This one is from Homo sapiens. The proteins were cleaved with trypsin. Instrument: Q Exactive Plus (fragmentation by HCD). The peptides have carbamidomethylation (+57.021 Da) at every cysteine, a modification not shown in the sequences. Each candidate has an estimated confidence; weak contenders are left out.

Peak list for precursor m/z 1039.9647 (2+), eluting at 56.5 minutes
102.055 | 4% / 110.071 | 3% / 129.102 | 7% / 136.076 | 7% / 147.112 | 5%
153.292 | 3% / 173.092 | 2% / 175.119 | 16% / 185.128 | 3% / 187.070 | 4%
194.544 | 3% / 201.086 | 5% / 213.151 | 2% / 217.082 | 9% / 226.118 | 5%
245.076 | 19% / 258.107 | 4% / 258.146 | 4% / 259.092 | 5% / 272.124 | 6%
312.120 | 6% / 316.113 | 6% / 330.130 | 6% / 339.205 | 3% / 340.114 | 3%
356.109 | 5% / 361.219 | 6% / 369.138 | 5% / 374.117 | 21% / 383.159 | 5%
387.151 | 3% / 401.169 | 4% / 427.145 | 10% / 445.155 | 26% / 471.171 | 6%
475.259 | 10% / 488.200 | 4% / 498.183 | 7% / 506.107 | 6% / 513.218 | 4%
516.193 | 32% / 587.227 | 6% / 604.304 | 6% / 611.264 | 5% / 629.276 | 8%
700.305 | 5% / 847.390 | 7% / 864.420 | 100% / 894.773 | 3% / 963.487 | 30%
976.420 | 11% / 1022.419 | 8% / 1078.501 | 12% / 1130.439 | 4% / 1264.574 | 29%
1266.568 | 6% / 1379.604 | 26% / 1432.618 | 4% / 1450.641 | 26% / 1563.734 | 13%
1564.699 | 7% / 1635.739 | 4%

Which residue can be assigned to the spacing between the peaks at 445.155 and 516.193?
The residue matching the gap of 71.038 is alanine (A), residue mass 71.037.

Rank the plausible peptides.
DEEAALADGEDVPYENSVR [confident, 99%]

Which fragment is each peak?
y1 +R	175.119
y3 +SV	361.219
y4 +N	475.259
y5 +E	604.304
y7 +PY	864.420
y8 +V	963.487
y9 +D	1078.501
y11 +GE	1264.574
y12 +D	1379.604
y13 +A	1450.641
y14 +L	1563.734
b2 +DE	245.076
b3 +E	374.117
b4 +A	445.155
b5 +A	516.193
b6 +L	629.276
b7 +A	700.305
y7-NH3	847.390
y13-H2O	1432.618
b3-H2O	356.109
b4-H2O	427.145
b5-H2O	498.183
b6-H2O	611.264
a2	217.082
a5	488.200
int(EA-CO)	173.092
int(AL)	185.128
int(AD)	187.070
int(EA)	201.086
int(EE)	259.092
int(EAA)	272.124
int(EEA-H2O)	312.120
int(EEA)	330.130
immonium E	102.055
immonium Y	136.076

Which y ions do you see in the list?
y1, y3, y4, y5, y7, y8, y9, y11, y12, y13 and y14.